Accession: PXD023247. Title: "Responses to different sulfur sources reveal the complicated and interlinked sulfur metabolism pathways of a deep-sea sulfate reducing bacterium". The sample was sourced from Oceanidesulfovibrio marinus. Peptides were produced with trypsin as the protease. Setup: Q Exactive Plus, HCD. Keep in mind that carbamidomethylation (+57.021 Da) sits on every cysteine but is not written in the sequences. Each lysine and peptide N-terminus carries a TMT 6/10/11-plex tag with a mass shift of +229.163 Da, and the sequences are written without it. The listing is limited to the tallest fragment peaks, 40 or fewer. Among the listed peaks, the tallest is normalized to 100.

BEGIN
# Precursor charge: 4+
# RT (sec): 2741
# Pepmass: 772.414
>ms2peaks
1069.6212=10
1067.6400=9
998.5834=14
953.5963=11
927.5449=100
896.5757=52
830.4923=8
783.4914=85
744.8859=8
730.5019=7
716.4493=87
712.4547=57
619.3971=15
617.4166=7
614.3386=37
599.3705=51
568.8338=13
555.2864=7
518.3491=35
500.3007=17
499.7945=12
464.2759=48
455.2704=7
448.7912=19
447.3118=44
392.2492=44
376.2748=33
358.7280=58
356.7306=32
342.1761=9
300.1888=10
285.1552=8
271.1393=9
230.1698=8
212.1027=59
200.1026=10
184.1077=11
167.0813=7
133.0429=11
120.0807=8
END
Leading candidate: AQAVIAIGNCACFGGVQAAAPNPTAAK
Certainty: 99%
Modifications: only the fixed ones
Formula: C128[13C]8H222N36[15N]2O39S2
Calculated monoisotopic mass: 3085.6207 Da
Bonds covered: 16 of 26
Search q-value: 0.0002
Source protein: cytochrome-c3 hydrogenase (DQK91_07030, A0A6P1ZIM3)
Residues: 153-179
Taxon: Oceanidesulfovibrio marinus
Precursor neutral mass: 3085.627 Da
Stretches of unproven order: A1-A3, C10-A18
Peak annotations: 120.0807: Imm-F; 133.0429: Imm-C(cam); 184.1077: int. PN-28; 200.1026: int. QA; 212.1027: int. PN; 230.1698: cleaved tag; 271.1393: int. QAA; 285.1552: int. IGN; 342.1761: int. GGVQ; 358.7280: y5^2+; 376.2748: y1; 447.3118: y2; 455.2704: y7-18^2+; 464.2759: y7^2+; 499.7945: y8^2+; 500.3007: b3; 518.3491: y3; 599.3705: b4; 619.3971: y4; 712.4547: b5; 716.4493: y5; 783.4914: b6; 830.4923: y6; 896.5757: b7; 927.5449: y7; 953.5963: b8; 998.5834: y8; 1067.6400: b9; 1069.6212: y9